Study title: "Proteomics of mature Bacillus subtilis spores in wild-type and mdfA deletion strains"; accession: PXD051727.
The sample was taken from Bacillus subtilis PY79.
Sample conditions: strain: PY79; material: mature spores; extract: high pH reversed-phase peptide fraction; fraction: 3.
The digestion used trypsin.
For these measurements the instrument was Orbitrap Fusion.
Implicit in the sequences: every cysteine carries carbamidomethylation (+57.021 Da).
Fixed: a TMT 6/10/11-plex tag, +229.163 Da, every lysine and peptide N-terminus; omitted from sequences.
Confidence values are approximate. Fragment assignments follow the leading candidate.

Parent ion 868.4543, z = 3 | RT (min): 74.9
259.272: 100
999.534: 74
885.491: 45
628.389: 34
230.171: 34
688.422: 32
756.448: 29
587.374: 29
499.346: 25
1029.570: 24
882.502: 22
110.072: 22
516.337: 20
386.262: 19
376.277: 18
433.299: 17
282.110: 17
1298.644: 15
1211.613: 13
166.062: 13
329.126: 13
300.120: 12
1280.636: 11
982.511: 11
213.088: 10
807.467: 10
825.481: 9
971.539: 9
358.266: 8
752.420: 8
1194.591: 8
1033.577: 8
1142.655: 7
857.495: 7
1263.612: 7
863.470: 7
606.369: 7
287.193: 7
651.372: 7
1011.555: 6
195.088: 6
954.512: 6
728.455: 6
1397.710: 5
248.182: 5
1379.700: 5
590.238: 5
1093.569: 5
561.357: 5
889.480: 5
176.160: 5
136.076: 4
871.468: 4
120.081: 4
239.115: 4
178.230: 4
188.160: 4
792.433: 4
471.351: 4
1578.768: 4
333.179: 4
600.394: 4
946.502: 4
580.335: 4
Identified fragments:
  999.534 b7
  885.491 b6
  628.389 b4
  230.171 tag ion
  688.422 y5-CH4SO
  756.448 b5
  587.374 y4-CH4SO
  499.346 b3
  1029.570 y8-CH4SO
  882.502 y7-CH4SO
  110.072 Imm-H
  516.337 y3-CH4SO
  386.262 b2
  376.277 y1
  433.299 y2
  282.110 internal PDS-H2O
  1298.644 b10
  1211.613 b9
  300.120 internal PDS
  1280.636 b10-H2O
  982.511 b7-NH3
  213.088 internal PD
  825.481 y6-CH4SO
  971.539 a7
  358.266 a2
  752.420 y5
  1194.591 b9-NH3
  1142.655 y9-CH4SO
  857.495 a6
  287.193 b1
  651.372 y4
  195.088 internal GH
  728.455 a5
  1397.710 b11
  1379.700 b11-H2O
  1093.569 y8
  889.480 y6
  871.468 y6-H2O
  120.081 Imm-F
  239.115 internal HT
  471.351 a3
  600.394 a4
  946.502 y7
  580.335 y3
Rank 1: GVIEQENPDSVIFGHTAM[Oxidation]GK, probability 99%
Modifications: oxidation on M18 | Calculated mass: 2602.3467 Da | Error: -2.2 ppm | Cleavages seen: 18 of 19 | Residues the ladder does not order: P8-D9